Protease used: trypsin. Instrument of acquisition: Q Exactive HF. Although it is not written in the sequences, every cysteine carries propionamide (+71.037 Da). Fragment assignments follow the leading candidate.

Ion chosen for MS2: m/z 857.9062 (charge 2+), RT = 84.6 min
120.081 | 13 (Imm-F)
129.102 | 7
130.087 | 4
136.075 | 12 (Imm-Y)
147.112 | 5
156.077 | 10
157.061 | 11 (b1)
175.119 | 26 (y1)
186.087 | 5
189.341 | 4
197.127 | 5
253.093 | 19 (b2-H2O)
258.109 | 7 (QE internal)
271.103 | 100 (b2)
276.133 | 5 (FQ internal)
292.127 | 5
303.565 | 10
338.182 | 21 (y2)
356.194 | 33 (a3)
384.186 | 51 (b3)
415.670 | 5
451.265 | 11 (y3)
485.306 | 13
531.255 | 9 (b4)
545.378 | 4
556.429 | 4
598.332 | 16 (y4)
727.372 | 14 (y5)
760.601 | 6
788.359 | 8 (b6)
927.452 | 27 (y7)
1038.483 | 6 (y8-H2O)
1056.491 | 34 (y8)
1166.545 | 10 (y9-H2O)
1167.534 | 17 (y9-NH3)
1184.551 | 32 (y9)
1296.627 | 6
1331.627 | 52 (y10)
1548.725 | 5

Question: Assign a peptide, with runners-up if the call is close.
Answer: [+27.9949]-QNLFQEAEEFLYR (probable, 90%)

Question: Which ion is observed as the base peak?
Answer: m/z 271.103 represents b2, namely the first 2 residues (QN), charge 1+.

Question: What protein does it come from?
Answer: Proteasome activator complex subunit 2 (PSME2, Q5E9G3), residues 22 to 34.

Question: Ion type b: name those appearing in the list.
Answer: b1, b2, b3, b4 and b6.

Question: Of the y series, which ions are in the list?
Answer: y1, y2, y3, y4, y5, y7, y8, y9 and y10.